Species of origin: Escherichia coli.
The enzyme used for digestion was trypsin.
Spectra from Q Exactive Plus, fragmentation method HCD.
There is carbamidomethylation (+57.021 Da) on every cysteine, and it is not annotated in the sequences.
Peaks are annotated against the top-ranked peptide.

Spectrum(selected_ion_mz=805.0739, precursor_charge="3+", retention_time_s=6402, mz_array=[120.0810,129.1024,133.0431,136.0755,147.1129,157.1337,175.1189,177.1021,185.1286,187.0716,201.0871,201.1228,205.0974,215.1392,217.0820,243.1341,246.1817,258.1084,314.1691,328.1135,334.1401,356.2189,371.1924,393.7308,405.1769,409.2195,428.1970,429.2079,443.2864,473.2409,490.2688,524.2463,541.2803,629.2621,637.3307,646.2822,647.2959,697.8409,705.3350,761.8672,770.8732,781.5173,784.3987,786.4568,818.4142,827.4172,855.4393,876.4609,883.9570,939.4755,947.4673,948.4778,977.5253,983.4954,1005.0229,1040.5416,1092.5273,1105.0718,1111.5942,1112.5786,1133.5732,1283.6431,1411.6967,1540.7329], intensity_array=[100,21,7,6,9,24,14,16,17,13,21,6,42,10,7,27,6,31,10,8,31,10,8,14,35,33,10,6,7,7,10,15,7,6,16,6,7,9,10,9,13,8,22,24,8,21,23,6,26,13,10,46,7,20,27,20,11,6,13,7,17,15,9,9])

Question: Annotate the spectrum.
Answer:
- y1 +R, 175.1189
- y3 +SF, 409.2195
- y4 +D, 524.2463
- y5 +I, 637.3307
- y6 +F, 784.3987
- y7 +A, 855.4393
- y8 +Q, 983.4954
- y9 +K, 1111.5942
- y11 +GD, 1283.6431
- y12 +Q, 1411.6967
- y13 +E, 1540.7329
- y13^2, 770.8732
- y14^2 +L, 827.4172
- y15^2 +L, 883.9570
- y16^2 +E, 948.4778
- y17^2 +I, 1005.0229
- y18^2 +A, 1040.5416
- y20^2 +GE, 1133.5732
- b2 +FG, 205.0974
- b3 +E, 334.1401
- b4 +A, 405.1769
- y12-NH3^2, 697.8409
- y13-H2O^2, 761.8672
- y14-H2O^2, 818.4142
- y16-H2O^2, 939.4755
- a2, 177.1021
- int AI-CO, 157.1337
- int AI, 185.1286
- int GE, 187.0716
- int EA, 201.0871
- int IE-CO, 215.1392
- int IE, 243.1341
- int EQ, 258.1084
- int EAI, 314.1691
- int IEL, 356.2189
- int LEQ, 371.1924
- int QGDK, 429.2079
- Imm-F, 120.0810

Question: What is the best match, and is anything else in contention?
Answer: FGEAIELLEQGDKQAFIDSFR
Estimated probability: 99%

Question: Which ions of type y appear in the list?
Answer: y1, y3, y4, y5, y6, y7, y8, y9, y11, y12, y13, y14, y15, y16, y17, y18 and y20.

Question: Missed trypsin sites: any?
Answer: The enzyme failed to cut after K13, giving a count of 1.

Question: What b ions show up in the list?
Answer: b2, b3 and b4.